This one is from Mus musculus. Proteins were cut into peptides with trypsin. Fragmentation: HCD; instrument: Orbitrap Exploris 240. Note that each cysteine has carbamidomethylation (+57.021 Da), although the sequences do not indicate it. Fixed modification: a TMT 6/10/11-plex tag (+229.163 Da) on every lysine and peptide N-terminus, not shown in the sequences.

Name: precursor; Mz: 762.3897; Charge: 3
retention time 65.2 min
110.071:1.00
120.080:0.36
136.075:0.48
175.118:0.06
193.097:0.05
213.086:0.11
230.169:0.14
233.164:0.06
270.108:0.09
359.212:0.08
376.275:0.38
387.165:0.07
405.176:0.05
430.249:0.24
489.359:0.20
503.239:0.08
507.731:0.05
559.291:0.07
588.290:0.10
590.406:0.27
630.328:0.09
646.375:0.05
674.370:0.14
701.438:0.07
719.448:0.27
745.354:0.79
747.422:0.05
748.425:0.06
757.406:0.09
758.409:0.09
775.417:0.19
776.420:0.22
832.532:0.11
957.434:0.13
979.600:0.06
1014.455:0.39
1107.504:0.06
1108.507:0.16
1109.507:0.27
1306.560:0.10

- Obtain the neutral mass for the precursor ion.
  That works out to 2284.147 Da: (m/z − 1.00728) × 3.

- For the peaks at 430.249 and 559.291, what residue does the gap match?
  The step is 129.042; glutamate (E) has residue mass 129.043 and matches it.

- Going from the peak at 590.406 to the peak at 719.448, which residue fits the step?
  Subtraction gives 129.042, which matches the residue mass of glutamate (E) (129.043).

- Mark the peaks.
  120.080 → imm(F)
136.075 → imm(Y)
213.086 → DP internal
230.169 → tag ion
270.108 → PDG internal
376.275 → y1
430.249 → b2
489.359 → y2
559.291 → b3
590.406 → y3
630.328 → b4
701.438 → y4-H2O
719.448 → y4
745.354 → b5
832.532 → y5
957.434 → b7
979.600 → y6
1014.455 → b8
1306.560 → b10

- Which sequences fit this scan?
  1. AEEADPDGYEFLETLK [very strong]

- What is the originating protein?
  Calsequestrin-1 (Casq1, O09165), residues 289 to 304.

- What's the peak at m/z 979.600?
  The m/z 979.600 peak is y6, meaning the last 6 residues (FLETLK), charge 1+.

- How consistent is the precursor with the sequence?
  We calculate m/z 762.3912, so the error is -1.9 ppm.

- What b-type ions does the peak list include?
  b2, b3, b4, b5, b7, b8 and b10.